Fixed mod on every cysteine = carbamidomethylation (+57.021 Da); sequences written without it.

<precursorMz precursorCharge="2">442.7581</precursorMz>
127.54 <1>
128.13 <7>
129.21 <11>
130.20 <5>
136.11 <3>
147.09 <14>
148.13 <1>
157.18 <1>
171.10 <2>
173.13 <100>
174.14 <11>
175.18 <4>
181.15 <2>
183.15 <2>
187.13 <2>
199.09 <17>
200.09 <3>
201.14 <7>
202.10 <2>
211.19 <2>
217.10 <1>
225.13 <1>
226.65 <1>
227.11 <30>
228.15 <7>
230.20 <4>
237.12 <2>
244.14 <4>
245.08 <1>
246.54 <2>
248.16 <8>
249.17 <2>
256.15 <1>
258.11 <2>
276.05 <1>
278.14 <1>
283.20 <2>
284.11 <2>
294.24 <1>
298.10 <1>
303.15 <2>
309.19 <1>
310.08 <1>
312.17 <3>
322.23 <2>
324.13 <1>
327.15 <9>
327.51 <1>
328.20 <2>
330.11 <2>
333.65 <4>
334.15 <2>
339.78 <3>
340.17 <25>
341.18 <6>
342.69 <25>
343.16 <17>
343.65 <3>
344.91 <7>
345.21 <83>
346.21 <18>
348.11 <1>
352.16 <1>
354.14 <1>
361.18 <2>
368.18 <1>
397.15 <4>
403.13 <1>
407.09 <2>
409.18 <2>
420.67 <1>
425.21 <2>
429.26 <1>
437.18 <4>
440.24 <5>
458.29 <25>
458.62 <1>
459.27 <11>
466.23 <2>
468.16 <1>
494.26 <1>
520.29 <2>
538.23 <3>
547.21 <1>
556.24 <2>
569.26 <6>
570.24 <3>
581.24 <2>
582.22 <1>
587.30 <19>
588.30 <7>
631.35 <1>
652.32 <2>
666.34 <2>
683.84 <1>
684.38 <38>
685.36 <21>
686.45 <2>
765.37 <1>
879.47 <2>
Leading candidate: SIPELPTK
Estimated probability: 0.99
Formula: C40H69N9O13
Monoisotopic mass: 883.5015 Da
Backbone bonds with an ion: 6 of 7
Protein match: Valine--tRNA ligase (valS, Q10YZ0)
Location: 4-11
Precursor neutral mass: 883.502 Da
Annotation: y1+ at 147.09, a2+ at 173.13, b2+ at 201.14, y2+ at 248.16, y3-H2O+ at 327.15, y6++ at 342.69, y3+ at 345.21, y4-H2O+ at 440.24, y4+ at 458.29, y5-H2O+ at 569.26, y5+ at 587.30, y5+ 13C at 588.30, y6+ at 684.38, y6+ 13C at 685.36

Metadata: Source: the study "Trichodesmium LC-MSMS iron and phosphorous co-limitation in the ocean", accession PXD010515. Sample: Trichodesmium erythraeum IMS101. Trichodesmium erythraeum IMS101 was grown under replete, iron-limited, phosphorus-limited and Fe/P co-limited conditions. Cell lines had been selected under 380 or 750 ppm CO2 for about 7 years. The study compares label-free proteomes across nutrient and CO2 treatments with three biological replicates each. Proteins were digested with trypsin. These spectra were measured on Orbitrap Fusion. MS2 resolution: low (0.5 m/z tolerance).